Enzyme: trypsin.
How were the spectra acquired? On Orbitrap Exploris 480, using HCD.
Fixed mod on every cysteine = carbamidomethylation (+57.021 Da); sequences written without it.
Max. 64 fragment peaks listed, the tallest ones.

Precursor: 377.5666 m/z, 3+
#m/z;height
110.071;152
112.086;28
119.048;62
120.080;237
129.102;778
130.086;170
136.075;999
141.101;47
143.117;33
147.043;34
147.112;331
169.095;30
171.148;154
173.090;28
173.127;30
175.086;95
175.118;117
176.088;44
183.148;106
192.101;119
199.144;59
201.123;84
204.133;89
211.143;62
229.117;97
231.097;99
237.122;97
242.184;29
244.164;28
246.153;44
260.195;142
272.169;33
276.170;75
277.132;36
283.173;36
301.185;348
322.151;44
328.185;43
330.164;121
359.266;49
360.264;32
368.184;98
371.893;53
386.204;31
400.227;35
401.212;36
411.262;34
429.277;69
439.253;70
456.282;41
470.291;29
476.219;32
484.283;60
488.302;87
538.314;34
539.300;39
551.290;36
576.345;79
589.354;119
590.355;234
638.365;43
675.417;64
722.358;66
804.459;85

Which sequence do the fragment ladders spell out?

The 3+ precursor ion, m/z 377.5666, has neutral mass 1129.678 Da.

y series, read from the C-terminus, beginning at water plus a proton (19.018):
y1 147.112: +128.094 = K
y2 204.133: +57.021 = G
y3 301.185: +97.052 = P
y4 429.277: +128.092 = K
y5 576.345: +147.068 = F
y6 675.417: +99.072 = V
y7 804.459: +129.042 = E
End of the y ladder to MH+: 326.23 = residues not identified by this step

That gives <gap 326.23>EVFKPGK; these steps do not settle the rest.

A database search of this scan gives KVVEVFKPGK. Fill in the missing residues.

326.23 = KVV (calculated 326.232)
The peptide's calculated mass is 1129.686 Da.

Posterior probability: 0.99
Marked peaks: 147.112: y1, 204.133: y2, 301.185: y3, 429.277: y4, 576.345: y5, 675.417: y6, 804.459: y7, 456.282: b4, 129.102: y1-H2O, 130.086: y1-NH3, 283.173: y3-H2O, 211.143: b2-NH3, 439.253: b4-NH3, 538.314: b5-NH3, 484.283: b9-NH3²⁺, 371.893: precursor-NH3³⁺, 328.185: internal VVE, 120.080: F immonium